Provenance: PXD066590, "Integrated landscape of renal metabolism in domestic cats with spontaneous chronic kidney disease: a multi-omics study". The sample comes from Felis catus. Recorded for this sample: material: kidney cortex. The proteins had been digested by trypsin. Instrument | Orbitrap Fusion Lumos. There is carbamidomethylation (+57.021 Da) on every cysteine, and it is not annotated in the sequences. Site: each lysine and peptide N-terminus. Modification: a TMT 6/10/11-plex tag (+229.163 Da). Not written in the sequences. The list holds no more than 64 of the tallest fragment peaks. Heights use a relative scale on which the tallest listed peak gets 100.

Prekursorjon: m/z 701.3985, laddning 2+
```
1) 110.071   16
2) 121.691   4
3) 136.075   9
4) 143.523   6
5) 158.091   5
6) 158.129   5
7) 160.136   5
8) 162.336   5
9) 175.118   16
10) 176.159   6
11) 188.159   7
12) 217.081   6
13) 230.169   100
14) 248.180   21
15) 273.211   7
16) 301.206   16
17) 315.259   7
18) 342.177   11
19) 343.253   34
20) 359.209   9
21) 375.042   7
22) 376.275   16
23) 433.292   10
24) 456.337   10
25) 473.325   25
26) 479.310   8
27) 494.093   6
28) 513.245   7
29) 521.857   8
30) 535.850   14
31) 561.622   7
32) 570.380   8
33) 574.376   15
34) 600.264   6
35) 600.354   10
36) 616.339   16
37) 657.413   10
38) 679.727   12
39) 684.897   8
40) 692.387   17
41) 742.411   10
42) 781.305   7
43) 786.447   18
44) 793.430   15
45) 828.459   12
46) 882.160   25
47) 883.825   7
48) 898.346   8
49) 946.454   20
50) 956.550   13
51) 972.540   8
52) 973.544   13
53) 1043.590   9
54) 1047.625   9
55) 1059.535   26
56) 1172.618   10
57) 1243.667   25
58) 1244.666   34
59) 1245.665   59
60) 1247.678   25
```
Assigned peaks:
- y1-NH3, 158.091
- y1, 175.118
- cleaved tag, 230.169
- a1, 315.259
- y3-NH3, 342.177
- b1, 343.253
- b2, 456.337
- b3, 570.380
- y6, 616.339
- b4, 657.413
- prec-H2O(2+), 692.387
- b5, 786.447
- y9, 946.454
- b7, 956.550
- b8, 1043.590
- y10, 1059.535
Sequences that fit:
  LINSELGSPSR (prob. 99%)
Mods: only the fixed ones | Molecular formula: C57[13C]4H105N16[15N]O20 | Theoretical neutral mass: 1400.7826 Da | Intensity explained: 37% | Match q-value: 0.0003 | Protein match: Heparan-alpha-glucosaminide N-acetyltransferase catalytic domain-containing protein (HSD17B4, A0ABI7Y8Q0) | Location: 312-322 | Taxon: Felis catus | Precursor neutral mass: 1400.782 Da